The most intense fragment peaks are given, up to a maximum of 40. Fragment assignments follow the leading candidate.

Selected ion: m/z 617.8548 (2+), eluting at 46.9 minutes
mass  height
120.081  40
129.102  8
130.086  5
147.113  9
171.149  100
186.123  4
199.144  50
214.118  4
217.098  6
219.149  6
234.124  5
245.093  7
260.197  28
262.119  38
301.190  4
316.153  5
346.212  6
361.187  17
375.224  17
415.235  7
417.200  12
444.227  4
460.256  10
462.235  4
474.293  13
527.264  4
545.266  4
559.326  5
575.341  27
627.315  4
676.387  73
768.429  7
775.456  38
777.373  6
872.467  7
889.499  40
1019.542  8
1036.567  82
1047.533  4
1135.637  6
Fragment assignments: y(1) (147.113), y(2) (260.197), y(3) (375.224), y(4) (474.293), y(5) (575.341), y(6) (676.387), y(7) (775.456), y(8) (889.499), y(9) (1036.567), y(10) (1135.637), b(2) (199.144), b(3) (346.212), b(4) (460.256), b(5) (559.326), y(1)-H2O (129.102), y(1)-NH3 (130.086), y(8)-NH3 (872.467), y(9)-NH3 (1019.542), a(2) (171.149), internal-NV-CO (186.123), internal-NV (214.118), internal-FN-CO (234.124), internal-FN (262.119), internal-TVD (316.153), internal-VFN (361.187), internal-TTVD (417.200), internal-FNVT (462.235), Imm-F (120.081)
Candidates: {"VVFNVTTVDLK": "high"}
Mods: none; Chemical formula: C57H95N13O17; Precursor error: -1.5 ppm; Share of listed intensity explained: 91%; Organism: Homo sapiens

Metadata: The biological material was derived from Homo sapiens. Dissociation method: HCD.